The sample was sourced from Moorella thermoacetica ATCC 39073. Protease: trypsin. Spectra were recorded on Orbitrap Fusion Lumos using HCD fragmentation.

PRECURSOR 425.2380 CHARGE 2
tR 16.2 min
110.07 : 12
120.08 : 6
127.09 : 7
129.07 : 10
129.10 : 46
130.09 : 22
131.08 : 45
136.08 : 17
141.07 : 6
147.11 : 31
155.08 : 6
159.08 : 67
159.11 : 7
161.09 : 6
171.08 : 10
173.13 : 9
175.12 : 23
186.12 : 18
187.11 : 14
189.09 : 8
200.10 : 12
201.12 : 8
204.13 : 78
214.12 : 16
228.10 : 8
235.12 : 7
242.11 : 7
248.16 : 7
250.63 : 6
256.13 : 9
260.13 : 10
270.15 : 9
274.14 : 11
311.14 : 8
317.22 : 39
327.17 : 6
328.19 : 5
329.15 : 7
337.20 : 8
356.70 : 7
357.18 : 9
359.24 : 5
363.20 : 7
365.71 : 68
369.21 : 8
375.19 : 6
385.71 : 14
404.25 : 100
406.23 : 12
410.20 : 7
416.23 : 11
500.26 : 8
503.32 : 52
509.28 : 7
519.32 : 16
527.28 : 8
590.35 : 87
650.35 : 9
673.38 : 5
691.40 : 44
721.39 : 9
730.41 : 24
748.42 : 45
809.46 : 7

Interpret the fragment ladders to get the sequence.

Given a precursor m/z of 425.2380 and a charge of 2+, the neutral mass equals 848.461 Da.

Stepping through the y ions from the C-terminus, beginning from water plus a proton (19.018):
y1 147.11: +128.09 = K
y2 204.13: +57.02 = G
y3 317.22: +113.09 = L/I
y4 404.25: +87.03 = S
y5 503.32: +99.07 = V
y6 590.35: +87.03 = S
y7 691.40: +101.05 = T
y8 748.42: +57.02 = G
Intact peptide (MH+) less the final y ion: 101.05 = T

b ions, from the N-terminus, starting at a proton (1.007):
b2 159.08: +158.07 = a gap that fits A + S, or G + T (order open)
b3 260.13: +101.05 = T

Result: TGTSVSLGK, 848.460 Da (calculated). Caveat: nothing in these steps tells L from I.

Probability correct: 99%
Interpreted peaks: y1 at 147.11, y2 at 204.13, y3 at 317.22, y4 at 404.25, y5 at 503.32, y6 at 590.35, y7 at 691.40, y8 at 748.42, b2 at 159.08, b3 at 260.13, y1-H2O at 129.10, y1-NH3 at 130.09, y2-H2O at 186.12, y2-NH3 at 187.11, y7-H2O at 673.38, y7-H2O 2+ at 337.20, y8-H2O at 730.41, y8-H2O 2+ at 365.71, b2-H2O at 141.07, b3-H2O at 242.11, b4-H2O at 329.15, a2 at 131.08, p-H2O 2+ at 416.23, TS-CO internal at 161.09, TS-H2O internal at 171.08, SL-CO internal at 173.13, TS internal at 189.09, SL internal at 201.12, SVS-H2O internal at 256.13, SVS internal at 274.14, TSVS internal at 375.19
Likely interfering peptide: GAAMIGTTK/2 at m/z 425.23, with b2 at 129.07, b3 at 200.10, y2 at 248.16, y4 at 406.23, y5 at 519.32, y6 at 650.35, y7 at 721.39